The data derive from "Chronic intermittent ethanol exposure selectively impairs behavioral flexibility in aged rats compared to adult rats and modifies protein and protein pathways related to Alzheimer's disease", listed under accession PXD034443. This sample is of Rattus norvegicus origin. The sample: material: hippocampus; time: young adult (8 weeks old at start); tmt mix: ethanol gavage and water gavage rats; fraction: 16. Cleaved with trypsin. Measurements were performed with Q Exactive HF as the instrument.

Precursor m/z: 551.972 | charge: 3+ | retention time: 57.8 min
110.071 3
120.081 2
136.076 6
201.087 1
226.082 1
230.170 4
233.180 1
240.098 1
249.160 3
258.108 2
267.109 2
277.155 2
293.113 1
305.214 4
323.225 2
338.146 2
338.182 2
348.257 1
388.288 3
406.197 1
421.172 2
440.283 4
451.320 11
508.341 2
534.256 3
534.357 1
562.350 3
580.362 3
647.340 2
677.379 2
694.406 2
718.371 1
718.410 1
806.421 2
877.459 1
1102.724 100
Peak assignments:
451.320,y1
136.076,Imm-Y
305.214,cleaved tag
580.362,y2
249.160,a2
534.256,b4
562.350,y2-H2O
694.406,y3
647.340,b5
277.155,b2
421.172,int YEQ
677.379,y3-NH3
806.421,y4-NH3
406.197,b3
877.459,y5-NH3
Proposed sequence: LYEQILAENEK(tmtpro)
Probability correct: 99%
Modified residues: a TMTpro tag on K11
Calculated mass: 1652.8946 Da
Matched intensity: 26%
Bond coverage: 7 of 10
Protein's organism: Rattus norvegicus